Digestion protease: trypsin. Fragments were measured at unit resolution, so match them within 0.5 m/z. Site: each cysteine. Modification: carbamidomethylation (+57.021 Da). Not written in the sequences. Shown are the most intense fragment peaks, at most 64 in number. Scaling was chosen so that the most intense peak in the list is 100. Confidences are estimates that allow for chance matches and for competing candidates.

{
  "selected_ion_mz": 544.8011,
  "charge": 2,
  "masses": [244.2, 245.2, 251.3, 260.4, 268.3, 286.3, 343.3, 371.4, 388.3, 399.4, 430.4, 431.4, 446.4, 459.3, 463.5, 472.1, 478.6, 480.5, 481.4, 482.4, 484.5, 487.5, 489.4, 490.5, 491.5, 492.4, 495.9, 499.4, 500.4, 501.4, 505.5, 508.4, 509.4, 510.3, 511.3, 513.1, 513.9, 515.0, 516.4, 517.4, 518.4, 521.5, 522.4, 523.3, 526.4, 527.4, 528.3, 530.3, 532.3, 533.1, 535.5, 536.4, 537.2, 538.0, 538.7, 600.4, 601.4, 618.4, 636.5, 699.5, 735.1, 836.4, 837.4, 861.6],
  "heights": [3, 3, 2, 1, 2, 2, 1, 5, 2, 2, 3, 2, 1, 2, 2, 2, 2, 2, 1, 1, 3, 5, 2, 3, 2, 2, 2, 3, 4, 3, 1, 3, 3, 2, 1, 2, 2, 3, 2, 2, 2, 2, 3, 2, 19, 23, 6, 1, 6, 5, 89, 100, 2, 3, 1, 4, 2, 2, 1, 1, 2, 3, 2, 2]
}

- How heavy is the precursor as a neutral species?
  First m/z − 1.00728, then × 2: 1087.588 Da.

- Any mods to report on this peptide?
  None.

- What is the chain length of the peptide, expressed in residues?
  10 residues in total.

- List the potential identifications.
  QVDKETGALK (99%)

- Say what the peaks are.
  535.5: parent-H2O++
489.4: y5+
861.6: y8+

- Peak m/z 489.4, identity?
  Peak at m/z 489.4, assigned y5+: the last 5 residues (TGALK), charge 1+.

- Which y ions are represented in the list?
  y5 and y8.

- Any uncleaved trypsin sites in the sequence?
  The number of missed sites is 1: after K4.

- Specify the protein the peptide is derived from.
  Cytosolic purine 5'-nucleotidase (A0A8W8IQC2), residues 301 to 310; it is shared, with other genes numbering 1.